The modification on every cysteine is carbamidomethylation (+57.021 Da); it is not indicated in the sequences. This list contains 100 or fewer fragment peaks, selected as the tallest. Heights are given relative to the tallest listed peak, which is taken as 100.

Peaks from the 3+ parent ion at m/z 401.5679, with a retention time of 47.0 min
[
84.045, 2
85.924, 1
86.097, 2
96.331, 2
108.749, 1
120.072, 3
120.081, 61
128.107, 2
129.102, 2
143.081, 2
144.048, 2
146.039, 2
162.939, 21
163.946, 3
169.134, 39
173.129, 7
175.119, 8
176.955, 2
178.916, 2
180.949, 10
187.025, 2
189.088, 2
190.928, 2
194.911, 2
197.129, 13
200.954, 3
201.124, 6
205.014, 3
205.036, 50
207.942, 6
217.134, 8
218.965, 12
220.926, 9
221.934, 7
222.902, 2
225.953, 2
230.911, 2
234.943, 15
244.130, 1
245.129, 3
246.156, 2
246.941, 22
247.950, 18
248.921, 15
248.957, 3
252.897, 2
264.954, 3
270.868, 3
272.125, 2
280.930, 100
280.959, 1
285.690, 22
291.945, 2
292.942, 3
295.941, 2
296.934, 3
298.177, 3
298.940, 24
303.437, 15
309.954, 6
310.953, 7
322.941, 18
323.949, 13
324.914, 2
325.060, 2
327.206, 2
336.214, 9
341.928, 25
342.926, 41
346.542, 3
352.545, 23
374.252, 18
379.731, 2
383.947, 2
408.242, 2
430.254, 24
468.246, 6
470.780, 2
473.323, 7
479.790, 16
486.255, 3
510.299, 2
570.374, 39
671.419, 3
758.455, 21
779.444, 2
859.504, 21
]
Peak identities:
120.081	imm(F)
570.374	y5
430.254	y8++
352.545	y10+++
285.690	y5++
758.455	y7
859.504	y8
374.252	y3
479.790	y9++
336.214	y6++
217.134	a2
175.119	y1
473.323	y4
298.177	int PVT
671.419	y6
245.129	b2
486.255	int PVTST
327.206	y6-H2O++
470.780	y9-H2O++
379.731	y7++
246.156	y2
Best candidate: FPVTSTPVKAR 0.99
Explained intensity: 34%
Bond coverage: 10 of 10
Precursor neutral mass: 1201.682 Da
Termini: one end was not made by the enzyme
Order taken from the database: none

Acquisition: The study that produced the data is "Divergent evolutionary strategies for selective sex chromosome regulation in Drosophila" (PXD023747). Source species: Drosophila virilis. Sample conditions: treatment: FLAG pull-down of MSL2vir-FLAG; extract: anti-FLAG affinity purification, on-bead tryptic digest. Proteolytic enzyme: trypsin. The fragmentation method was HCD, and the measurements were made on Q Exactive HF.